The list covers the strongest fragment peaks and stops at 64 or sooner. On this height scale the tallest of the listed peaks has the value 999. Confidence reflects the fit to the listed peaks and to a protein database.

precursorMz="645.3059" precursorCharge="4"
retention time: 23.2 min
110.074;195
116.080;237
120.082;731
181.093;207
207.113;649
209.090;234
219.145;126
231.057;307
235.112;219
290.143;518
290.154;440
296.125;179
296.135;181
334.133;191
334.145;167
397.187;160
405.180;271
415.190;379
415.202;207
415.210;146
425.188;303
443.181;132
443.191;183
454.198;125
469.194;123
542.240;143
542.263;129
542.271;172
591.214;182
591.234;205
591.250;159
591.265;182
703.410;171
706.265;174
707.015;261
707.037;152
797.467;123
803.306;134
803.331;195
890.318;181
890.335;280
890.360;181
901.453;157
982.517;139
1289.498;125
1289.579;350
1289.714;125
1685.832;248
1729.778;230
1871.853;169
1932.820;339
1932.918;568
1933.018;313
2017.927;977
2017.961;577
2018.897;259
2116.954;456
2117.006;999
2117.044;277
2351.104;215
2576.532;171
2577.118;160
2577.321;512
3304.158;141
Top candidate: EPSFVFADVIRKSPDSPDGEDDR (prob. 90%)
Mods: none | Elemental formula: C111H168N30O41 | Calculated mass: 2577.1983 Da | Matched intensity: 20% | Cleavages seen: 8 of 22 | Protein: Semaphorin-4D (SEMA4D, Q92854) | Observed mass: 2577.194 Da | Residues the ladder does not order: E1-F6, A7-D8, V9-D15, G19-E20, D22-R23
Peaks accounted for:
110.074;195 <n/a>
116.080;237 <n/a>
120.082;731 <Imm-F>
181.093;207 <n/a>
207.113;649 <n/a>
209.090;234 <b2-H2O>
219.145;126 <n/a>
231.057;307 <n/a>
235.112;219 <n/a>
290.143;518 <y2>
290.154;440 <n/a>
296.125;179 <y5 2+>
296.135;181 <n/a>
334.133;191 <n/a>
334.145;167 <n/a>
397.187;160 <n/a>
405.180;271 <y3>
415.190;379 <n/a>
415.202;207 <n/a>
415.210;146 <n/a>
425.188;303 <n/a>
443.181;132 <n/a>
443.191;183 <b4-H2O>
454.198;125 <n/a>
469.194;123 <n/a>
542.240;143 <n/a>
542.263;129 <b5-H2O>
542.271;172 <n/a>
591.214;182 <n/a>
591.234;205 <y5>
591.250;159 <n/a>
591.265;182 <n/a>
703.410;171 <n/a>
706.265;174 <y6>
707.015;261 <n/a>
707.037;152 <n/a>
797.467;123 <n/a>
803.306;134 <y7>
803.331;195 <n/a>
890.318;181 <n/a>
890.335;280 <n/a>
890.360;181 <y8>
901.453;157 <n/a>
982.517;139 <n/a>
1289.498;125 <n/a>
1289.579;350 <n/a>
1289.714;125 <n/a>
1685.832;248 <y15>
1729.778;230 <n/a>
1871.853;169 <y17>
1932.820;339 <n/a>
1932.918;568 <n/a>
1933.018;313 <n/a>
2017.927;977 <n/a>
2017.961;577 <n/a>
2018.897;259 <n/a>
2116.954;456 <n/a>
2117.006;999 <n/a>
2117.044;277 <n/a>
2351.104;215 <n/a>
2576.532;171 <n/a>
2577.118;160 <n/a>
2577.321;512 <n/a>
3304.158;141 <n/a>

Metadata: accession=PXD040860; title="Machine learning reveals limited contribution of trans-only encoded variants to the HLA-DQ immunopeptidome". In terms of species, the sample is from Homo sapiens. The sample: run type: fraction series; strain: IHW09072; material: HLA-homozygous B lymphoblastoid cells; medium: RPMI with 15% fetal bovine serum and sodium pyruvate; extract: HLA-DQ-bound peptides (SPVL3 antibody affinity eluate); fraction: RP-HPLC fraction 22. The peptides under study were measured in the absence of a protease digestion step. Acquisition was done on TripleTOF 5600.